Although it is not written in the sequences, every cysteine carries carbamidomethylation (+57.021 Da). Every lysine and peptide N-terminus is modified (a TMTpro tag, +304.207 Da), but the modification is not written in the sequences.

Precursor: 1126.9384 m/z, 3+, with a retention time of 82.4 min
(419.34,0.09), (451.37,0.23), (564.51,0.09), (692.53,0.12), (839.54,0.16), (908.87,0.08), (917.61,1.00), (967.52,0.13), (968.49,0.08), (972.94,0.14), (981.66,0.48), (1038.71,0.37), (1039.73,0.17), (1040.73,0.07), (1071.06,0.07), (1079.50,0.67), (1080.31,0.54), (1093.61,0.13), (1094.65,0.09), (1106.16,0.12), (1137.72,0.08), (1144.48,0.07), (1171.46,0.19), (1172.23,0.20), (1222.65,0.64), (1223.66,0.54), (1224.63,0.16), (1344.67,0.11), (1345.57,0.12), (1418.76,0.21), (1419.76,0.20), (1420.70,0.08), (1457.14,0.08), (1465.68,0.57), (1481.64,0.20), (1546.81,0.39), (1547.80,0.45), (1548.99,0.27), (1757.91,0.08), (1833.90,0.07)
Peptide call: NPSTNFQEPVQPLTQQQVAQM(ox)QLK
Estimated confidence: firm, 99%
Chemical formula: C135[13C]14H242N36[15N]4O46S; Error: +1.0 ppm; Bond coverage: 12 of 23; From protein: Spermidine synthase (SRM, P19623); Protein positions: 254-277; Measured neutral mass: 3377.793 Da; Residues the ladder does not order: P2-Q7, P9-V10, P12-Q17
Interpreted peaks:
y16++: 1079.50
b8: 1222.65
b8 M+1: 1223.66
b11 M+1: 1547.80
b11: 1546.81
y6: 1038.71
y1: 451.37
b10: 1418.76
b10 M+1: 1419.76
b18++: 1171.46
y6 M+1: 1039.73
y4: 839.54
b7: 1093.61
y5: 967.52
y3: 692.53
b21++: 1344.67
b1: 419.34
b7 M+1: 1094.65
y2: 564.51
y7: 1137.72
y5 M+1: 968.49

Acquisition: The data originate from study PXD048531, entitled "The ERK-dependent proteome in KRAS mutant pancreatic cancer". The biological material was derived from Homo sapiens. Recorded for this sample: material: cultured cells; health: pancreatic ductal adenocarcinoma (KRAS mutant); extract: total peptides (global proteome); multiplexed conditions: SCH772984 1 uM vs vehicle (DMSO), 1 h and 24 h; fraction: 8. For digestion, trypsin was used. The instrument in this experiment was Orbitrap Fusion Lumos; ions were fragmented by CID. Fragment m/z values are accurate only to about 0.5.